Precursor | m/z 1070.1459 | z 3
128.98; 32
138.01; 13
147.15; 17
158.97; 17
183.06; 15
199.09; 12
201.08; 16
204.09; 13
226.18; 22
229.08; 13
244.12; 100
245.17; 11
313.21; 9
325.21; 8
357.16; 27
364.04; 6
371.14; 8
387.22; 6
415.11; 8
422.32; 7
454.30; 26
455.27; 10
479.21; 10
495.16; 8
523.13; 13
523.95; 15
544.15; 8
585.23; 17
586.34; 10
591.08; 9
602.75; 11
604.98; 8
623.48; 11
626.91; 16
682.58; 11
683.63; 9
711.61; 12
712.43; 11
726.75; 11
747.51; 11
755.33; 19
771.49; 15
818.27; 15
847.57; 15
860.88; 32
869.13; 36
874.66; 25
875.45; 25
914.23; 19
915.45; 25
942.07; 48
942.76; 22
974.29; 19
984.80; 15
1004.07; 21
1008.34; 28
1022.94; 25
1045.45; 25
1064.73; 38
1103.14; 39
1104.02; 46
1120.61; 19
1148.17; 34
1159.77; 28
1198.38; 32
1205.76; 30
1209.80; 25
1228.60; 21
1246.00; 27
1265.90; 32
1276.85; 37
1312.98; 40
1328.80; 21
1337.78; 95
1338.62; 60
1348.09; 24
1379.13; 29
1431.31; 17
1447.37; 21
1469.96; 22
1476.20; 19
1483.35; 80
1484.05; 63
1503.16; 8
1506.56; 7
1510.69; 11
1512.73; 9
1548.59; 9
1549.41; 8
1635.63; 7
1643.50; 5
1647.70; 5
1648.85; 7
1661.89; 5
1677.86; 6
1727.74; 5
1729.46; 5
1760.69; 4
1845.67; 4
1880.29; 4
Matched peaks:
* 147.15 = y1 +K
* 244.12 = y2 +P
* 357.16 = y3 +L
* 454.30 = y4 +P
* 585.23 = y5 +M
* 623.48 = y11(2+)
* 1476.20 = y26(2+)
* 984.80 = y26(3+)
* 1045.45 = b8
* 523.13 = b8(2+)
* 747.51 = b12(2+)
* 869.13 = b15(2+) +AGD
* 1148.17 = b20(2+)
* 1198.38 = b21(2+) +T
* 1312.98 = b23(2+) +VE
* 875.45 = b23(3+)
* 1483.35 = b26(2+) +MPL
* 226.18 = y2-H2O
* 1228.60 = y11-NH3
* 128.98 = a1 or y1-H2O
* 455.27 = y4 iso1
Possible identities:
- RTREEEEDSTMEAGDQVSEDTVEMPLPK	probable, 90%
Mods: none
Theoretical neutral mass: 3207.4184 Da
Explained intensity: 30%
Bonds covered: 12 of 27
Observed mass: 3207.416 Da
Residues the ladder does not order: R1-T2, R3-D8, S9-E12, A13-D15, Q16-V17, S18-D20, V22-E23

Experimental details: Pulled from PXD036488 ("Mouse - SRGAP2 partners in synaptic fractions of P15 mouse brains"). This sample is of Mus musculus origin. Conditions of this sample: strain: Swiss; material: brain synaptic membrane fraction; time: postnatal day 15; extract: co-immunoprecipitation, on-bead tryptic digest. Cleaved with trypsin. Instrument = Orbitrap Fusion; fragmentation = HCD. Fragment masses are of low resolution, good to about 0.5 m/z.